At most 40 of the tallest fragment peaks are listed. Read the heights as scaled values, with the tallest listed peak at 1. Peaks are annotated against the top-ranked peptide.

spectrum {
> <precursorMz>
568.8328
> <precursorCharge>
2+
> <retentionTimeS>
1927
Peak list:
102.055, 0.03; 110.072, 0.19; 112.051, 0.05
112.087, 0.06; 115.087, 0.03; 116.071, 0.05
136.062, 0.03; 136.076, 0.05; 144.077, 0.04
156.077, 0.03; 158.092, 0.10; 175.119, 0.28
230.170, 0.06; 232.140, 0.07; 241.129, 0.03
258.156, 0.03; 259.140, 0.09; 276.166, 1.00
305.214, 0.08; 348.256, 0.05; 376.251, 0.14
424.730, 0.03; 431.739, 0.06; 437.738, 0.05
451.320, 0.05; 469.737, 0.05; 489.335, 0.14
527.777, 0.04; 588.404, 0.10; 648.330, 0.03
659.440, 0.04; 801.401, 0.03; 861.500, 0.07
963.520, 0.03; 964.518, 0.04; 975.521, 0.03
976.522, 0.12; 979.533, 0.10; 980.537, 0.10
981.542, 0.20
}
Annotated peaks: 276.17 = y2, 175.12 = y1, 376.25 = b1, 489.34 = b2, 588.40 = b3, 158.09 = y1-17, 259.14 = y2-17, 305.21 = tag ion, 861.50 = b6, 112.09 = R-17 immonium, 348.26 = a1, 659.44 = b4, 258.16 = y2-18, 648.33 = y6
Best match: [TMTpro]-AIVASDTR
Confidence in the match: 99%
Competing matches: none found
Modifications: a TMTpro tag on the N-terminus
Chemical formula: C42[13C]7H86N12[15N]2O16
Monoisotopic mass: 1135.6522 Da
Bonds covered: 6 of 7
Protein match: Proteasome subunit beta type-1 (PSMB1, P20618)
Location: 49-56
Protein's organism: Homo sapiens
Neutral mass: 1135.651 Da
Specificity: one end was not made by the enzyme
Residues whose order the peaks leave open: S5-D6

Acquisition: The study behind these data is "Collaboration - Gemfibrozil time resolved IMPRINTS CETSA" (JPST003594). The biological source of the sample is Homo sapiens. Recorded for this sample: strain: PC3; fraction: 7. Enzyme: trypsin. Measured on Q Exactive (HCD).